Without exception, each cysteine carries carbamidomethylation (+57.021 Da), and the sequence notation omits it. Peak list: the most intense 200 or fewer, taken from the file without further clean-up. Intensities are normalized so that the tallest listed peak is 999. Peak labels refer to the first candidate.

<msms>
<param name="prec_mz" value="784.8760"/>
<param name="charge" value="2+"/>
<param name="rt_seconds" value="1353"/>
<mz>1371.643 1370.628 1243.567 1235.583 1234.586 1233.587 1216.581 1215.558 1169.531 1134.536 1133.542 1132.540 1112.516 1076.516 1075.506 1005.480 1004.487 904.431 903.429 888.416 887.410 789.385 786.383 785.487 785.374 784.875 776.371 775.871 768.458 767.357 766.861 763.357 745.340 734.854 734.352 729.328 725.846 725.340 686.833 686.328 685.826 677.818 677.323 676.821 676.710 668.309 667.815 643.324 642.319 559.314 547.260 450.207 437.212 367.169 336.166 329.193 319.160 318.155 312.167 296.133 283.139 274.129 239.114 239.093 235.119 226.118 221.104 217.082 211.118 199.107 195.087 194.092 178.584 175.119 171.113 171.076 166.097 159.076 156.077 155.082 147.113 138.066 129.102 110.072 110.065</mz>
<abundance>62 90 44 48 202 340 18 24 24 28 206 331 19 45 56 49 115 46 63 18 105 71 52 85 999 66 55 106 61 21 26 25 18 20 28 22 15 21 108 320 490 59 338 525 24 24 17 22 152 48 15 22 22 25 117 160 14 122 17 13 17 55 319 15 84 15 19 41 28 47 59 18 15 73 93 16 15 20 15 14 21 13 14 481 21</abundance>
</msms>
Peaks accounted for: 110.072 Imm-H | 155.082 internal GP | 159.076 internal TG | 171.113 a(2) | 175.119 y(1) | 199.107 b(2) | 211.118 internal HT-CO | 217.082 internal SE | 221.104 internal HT-H2O | 235.119 internal PH | 239.114 internal HT | 296.133 internal HTG | 312.167 y(3)-NH3 | 318.155 b(3)-H2O | 319.160 b(3)-H2O M+1 | 329.193 y(3) | 336.166 b(3) | 367.169 internal HTGA | 437.212 b(4) | 547.260 b(6)-H2O | 642.319 y(6) | 643.324 y(6) M+1 | 676.821 y(13)-H2O^2+ | 677.323 y(13)-H2O^2+ M+1 | 677.818 y(13)-H2O^2+ M+2 | 685.826 y(13)^2+ | 686.328 y(13)^2+ M+1 | 686.833 y(13)^2+ M+2 | 725.340 y(14)-H2O^2+ | 725.846 y(14)-H2O^2+ M+1 | 734.352 y(14)^2+ | 734.854 y(14)^2+ M+1 | 775.871 precursor-H2O^2+ | 776.371 precursor-H2O^2+ M+1 | 784.875 precursor^2+ | 789.385 y(7) | 903.429 y(8) | 904.431 y(8) M+1 | 1004.487 y(9) | 1075.506 y(10) | 1076.516 y(10) M+1 | 1132.540 y(11) | 1133.542 y(11) M+1 | 1134.536 y(11) M+2 | 1215.558 y(12)-H2O | 1233.587 y(12) | 1234.586 y(12) M+1 | 1235.583 y(12) M+2 | 1370.628 y(13) | 1371.643 y(13) M+1
First choice: TPHTGATNFPSEGPR, probability 0.99
Modifications: none
Theoretical neutral mass: 1567.7379 Da
Error: -0.3 ppm
Share of listed intensity explained: 74%
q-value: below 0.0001
Protein match: Carboxypeptidase Q (MXAN_0100, Q1DG40)
Organism: Myxococcus xanthus
Order not shown by the fragments: P10-E12, G13-P14

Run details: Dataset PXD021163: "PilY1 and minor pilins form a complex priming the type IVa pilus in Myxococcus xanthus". The sample comes from Myxococcus xanthus DK 1622. Recorded for this sample: strain: DK1622 derivative. Digestion enzyme: trypsin. Instrument for these spectra: Q Exactive.